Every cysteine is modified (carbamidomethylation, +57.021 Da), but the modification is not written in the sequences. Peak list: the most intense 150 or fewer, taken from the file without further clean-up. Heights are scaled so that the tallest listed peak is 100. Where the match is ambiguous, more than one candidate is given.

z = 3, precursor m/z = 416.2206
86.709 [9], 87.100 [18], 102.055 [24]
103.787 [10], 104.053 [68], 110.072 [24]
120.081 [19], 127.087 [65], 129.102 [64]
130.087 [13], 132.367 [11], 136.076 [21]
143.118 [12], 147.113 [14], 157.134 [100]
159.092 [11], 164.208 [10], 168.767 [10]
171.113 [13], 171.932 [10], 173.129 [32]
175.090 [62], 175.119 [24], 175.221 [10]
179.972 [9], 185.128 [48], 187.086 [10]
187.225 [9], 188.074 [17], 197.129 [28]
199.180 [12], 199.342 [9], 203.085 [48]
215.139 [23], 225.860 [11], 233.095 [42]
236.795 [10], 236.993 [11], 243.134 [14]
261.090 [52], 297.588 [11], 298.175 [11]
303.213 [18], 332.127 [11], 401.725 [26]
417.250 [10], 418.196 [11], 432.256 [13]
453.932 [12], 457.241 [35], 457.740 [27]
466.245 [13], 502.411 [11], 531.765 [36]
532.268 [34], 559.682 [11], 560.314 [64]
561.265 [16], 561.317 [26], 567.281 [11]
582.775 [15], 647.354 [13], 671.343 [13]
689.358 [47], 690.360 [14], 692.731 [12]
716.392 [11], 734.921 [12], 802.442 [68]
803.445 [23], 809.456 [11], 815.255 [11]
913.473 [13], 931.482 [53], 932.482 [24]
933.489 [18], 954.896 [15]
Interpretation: LAMELEQERK (99%)
Chemical formula: C52H91N15O18S
Theoretical neutral mass: 1245.6387 Da
Precursor mass error: +1.0 ppm
Share of listed intensity explained: 65%
Bond coverage: 9 of 9
Protein: FERM domain-containing protein (LOC127378892, A0A8C4ILA5)
Precursor neutral mass: 1245.640 Da
Order not shown by the fragments: none
Peaks accounted for:
- 157.134: a2
- 104.053: imm M
- 802.442: y6
- 560.314: y4
- 129.102: y1-H2O
- 175.090: AM-CO internal
- 931.482: y7
- 261.090: ME internal
- 203.085: AM internal
- 185.128: b2
- 689.358: y5
- 233.095: ME-CO internal
- 531.765: y8^2+
- 457.241: y7-H2O^2+
- 532.268: y8^2+ iso1
- 457.740: y7-H2O^2+ iso1
- 401.725: y6^2+
- 561.317: y4 iso1
- 102.055: imm E
- 932.482: y7 iso1
- 803.445: y6 iso1
- 215.139: EL-CO internal
- 303.213: y2
- 933.489: y7 iso2
- 690.360: y5 iso1
- 243.134: EL internal
- 147.113: y1
- 432.256: y3
- 130.087: y1-NH3
- 466.245: y7^2+
- 913.473: y7-H2O
- 671.343: y5-H2O
- 332.127: AME internal
- 567.281: y9^2+

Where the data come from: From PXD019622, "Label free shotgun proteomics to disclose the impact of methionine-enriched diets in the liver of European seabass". Sample species: Dicentrarchus labrax. Conditions of this sample: material: liver; time: 85 days of feeding. The digestion used trypsin. Run on Q Exactive.